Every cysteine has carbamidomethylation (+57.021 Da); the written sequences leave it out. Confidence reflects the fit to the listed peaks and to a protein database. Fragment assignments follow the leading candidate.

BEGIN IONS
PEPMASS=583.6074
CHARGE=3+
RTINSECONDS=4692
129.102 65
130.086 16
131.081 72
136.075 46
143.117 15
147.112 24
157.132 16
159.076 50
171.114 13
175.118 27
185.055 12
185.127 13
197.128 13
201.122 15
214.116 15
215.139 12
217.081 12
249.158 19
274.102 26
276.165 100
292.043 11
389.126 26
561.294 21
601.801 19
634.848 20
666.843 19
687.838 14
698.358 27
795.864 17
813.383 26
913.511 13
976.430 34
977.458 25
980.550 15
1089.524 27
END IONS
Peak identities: {"y1": 175.12, "y2": 276.17, "y5": 561.29, "y6": 698.36, "y7": 813.38, "y8": 976.43, "y9": 1089.52, "y10^2+": 601.80, "y12^2+": 687.84, "y14^2+": 795.86, "b2": 159.08, "b3": 274.10, "a2": 131.08, "int(LG-CO)": 143.12, "int(LG)": 171.11, "int(DT)": 217.08, "int(DTGD)": 389.13, "immonium Y": 136.08}
First choice: SADTGDILYDHLGDTR - 0.99
Formula: C73H113N21O29
Calculated mass: 1747.8013 Da
Bond coverage: 11 of 15
Taxon: Bacillus atrophaeus
Residues whose order the peaks leave open: S1-A2, G5-D6, L12-D14

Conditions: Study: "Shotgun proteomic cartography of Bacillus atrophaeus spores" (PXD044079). The material is from Bacillus atrophaeus ATCC 9372. Proteolysis: trypsin. MS used: Q Exactive HF.